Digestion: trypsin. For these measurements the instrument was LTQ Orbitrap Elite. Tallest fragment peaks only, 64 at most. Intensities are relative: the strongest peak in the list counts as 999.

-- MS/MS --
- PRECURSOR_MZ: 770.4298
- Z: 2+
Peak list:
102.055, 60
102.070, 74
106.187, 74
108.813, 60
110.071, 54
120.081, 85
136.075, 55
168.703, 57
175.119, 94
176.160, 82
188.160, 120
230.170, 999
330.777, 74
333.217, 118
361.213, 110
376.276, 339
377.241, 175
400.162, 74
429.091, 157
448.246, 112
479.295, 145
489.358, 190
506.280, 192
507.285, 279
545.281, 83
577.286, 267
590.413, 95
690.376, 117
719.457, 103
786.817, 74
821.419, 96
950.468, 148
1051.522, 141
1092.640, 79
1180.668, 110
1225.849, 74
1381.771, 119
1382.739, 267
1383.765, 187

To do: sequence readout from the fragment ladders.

From precursor m/z 770.4298 and charge 2+, the neutral mass comes to 1538.845 Da.

y series | from C-terminus | start H2O + H+ (19.018):
y1 376.276: +357.258 = K(+229.16)
y2 489.358: +113.082 = L/I
y3 590.413: +101.055 = T
y4 719.457: +129.044 = E
y? 1092.640: +373.183 = an open gap
Step from the last y ion to MH+: 447.21 = an open gap

b ladder as read from the N-terminus, with a proton (1.007) as the base:
b1 361.213: +360.206 = M with the terminal +229.16
b2 448.246: +87.033 = S
b3 577.286: +129.040 = E
b4 690.376: +113.090 = L/I
b5 821.419: +131.043 = M
b6 950.468: +129.049 = E
b7 1051.522: +101.054 = T
Whole peptide (MH+, less water) minus the last b ion: 470.32 = an open gap

It matches [TMT6plex]-MSEIMETLK[TMT6plex], which is 1538.845 Da by calculation. The mass differences alone cannot distinguish L from I.

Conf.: very strong, 99%
Peak labels:
102.055 → imm(E)
230.170 → intact tag
333.217 → a1
361.213 → b1
376.276 → y1
448.246 → b2
489.358 → y2
577.286 → b3
590.413 → y3
690.376 → b4
719.457 → y4
821.419 → b5
950.468 → b6
1051.522 → b7
1092.640 → y7